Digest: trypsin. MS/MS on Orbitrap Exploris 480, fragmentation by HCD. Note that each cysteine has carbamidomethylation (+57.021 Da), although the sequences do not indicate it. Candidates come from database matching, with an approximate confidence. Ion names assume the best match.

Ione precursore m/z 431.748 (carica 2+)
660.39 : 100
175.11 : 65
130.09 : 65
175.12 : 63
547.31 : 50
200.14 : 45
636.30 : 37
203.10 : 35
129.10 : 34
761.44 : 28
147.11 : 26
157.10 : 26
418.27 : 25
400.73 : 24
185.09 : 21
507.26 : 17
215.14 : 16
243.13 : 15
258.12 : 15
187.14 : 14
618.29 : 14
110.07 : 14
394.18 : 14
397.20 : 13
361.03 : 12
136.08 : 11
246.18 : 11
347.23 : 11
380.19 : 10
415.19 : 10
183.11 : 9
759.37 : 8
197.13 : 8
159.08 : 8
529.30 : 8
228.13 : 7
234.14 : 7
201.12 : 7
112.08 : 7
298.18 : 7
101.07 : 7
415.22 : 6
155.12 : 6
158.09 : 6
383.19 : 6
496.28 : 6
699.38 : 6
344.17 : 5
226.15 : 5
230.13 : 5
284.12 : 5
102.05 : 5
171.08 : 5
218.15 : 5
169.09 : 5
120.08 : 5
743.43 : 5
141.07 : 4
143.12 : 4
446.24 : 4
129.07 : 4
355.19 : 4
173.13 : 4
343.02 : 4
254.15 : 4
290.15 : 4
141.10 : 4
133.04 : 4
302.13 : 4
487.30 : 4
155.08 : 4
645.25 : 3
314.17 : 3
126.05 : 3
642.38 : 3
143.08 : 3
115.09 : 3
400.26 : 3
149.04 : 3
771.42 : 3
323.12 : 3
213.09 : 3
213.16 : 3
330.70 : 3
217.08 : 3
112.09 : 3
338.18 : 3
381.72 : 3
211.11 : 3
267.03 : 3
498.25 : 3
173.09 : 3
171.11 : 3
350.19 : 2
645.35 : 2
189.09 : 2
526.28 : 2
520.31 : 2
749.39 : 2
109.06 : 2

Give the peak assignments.
y1 +K = 147.11 | y2 +V = 246.18 | y3 +T = 347.23 | y4 +A = 418.27 | y5 +E = 547.31 | y6 +L = 660.39 | y6++ = 330.70 | y7 +T = 761.44 | b2 +TT = 203.10 | y1-H2O = 129.10 | y1-NH3 = 130.09 | y4-H2O = 400.26 | y4-NH3++ = 201.12 | y5-H2O = 529.30 | y6-H2O = 642.38 | y7-H2O = 743.43 | b2-H2O = 185.09 | b3-H2O = 298.18 | b5-H2O = 498.25 | a2 = 175.11 | AT-H2O internal = 155.08 | AT internal = 173.09 | TL-CO internal = 187.14 | TL-H2O internal = 197.13 | TL internal = 215.14 | LE internal = 243.13 | EAT-H2O internal = 284.12 | EAT internal = 302.13 | LEA internal = 314.17 | TLEA internal = 415.22 | imm E = 102.05

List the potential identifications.
#1 TTLEATVK | confident

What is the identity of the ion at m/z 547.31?
Identity of m/z 547.31: y5 - the last 5 residues (EATVK), charge 1+.

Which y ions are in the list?
y1, y2, y3, y4, y5, y6 and y7.

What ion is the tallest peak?
The ion at m/z 660.39 is y6, corresponding to the last 6 residues (LEATVK), charge 1+.

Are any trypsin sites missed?
No site was missed.